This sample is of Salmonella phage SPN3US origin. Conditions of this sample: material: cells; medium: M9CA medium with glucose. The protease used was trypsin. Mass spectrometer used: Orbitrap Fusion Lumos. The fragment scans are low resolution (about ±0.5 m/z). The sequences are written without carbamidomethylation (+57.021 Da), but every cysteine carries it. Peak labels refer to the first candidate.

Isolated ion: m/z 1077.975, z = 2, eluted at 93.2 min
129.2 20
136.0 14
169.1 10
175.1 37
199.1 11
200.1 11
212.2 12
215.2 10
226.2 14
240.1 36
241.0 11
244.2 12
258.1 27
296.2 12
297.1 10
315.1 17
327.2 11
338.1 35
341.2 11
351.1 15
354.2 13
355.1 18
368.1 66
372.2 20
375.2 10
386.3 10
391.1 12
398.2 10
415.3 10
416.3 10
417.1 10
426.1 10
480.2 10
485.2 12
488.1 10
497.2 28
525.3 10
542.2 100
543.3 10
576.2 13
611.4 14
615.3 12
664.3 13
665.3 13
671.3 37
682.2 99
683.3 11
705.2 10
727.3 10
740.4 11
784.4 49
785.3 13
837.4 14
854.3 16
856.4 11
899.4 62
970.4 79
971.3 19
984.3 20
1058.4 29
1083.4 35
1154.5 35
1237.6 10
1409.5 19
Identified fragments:
136.0	immonium Y
175.1	y1
212.2	a2
240.1	b2
338.1	y2
351.1	b3-NH3
368.1	b3
480.2	b4-NH3
485.2	y3
497.2	b4
525.3	y4-NH3
542.2	y4
543.3	y4 iso1
611.4	b5
664.3	b6-H2O
665.3	b6-NH3
671.3	y5
682.2	b6
683.3	b6 iso1
784.4	y6
785.3	y6 iso1
837.4	b8-NH3
854.3	b8
899.4	y7
970.4	y8
971.3	y8 iso1
984.3	b9-NH3
1083.4	y9
1154.5	y10
Assignment: [-17.0265]-QQQENAGDM[+15.9949]ALADLEGFYR [99%]
Modified residues: cyclisation to pyroglutamate on the N-terminus and oxidation on M9
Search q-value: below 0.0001
Precursor neutral mass: 2153.935 Da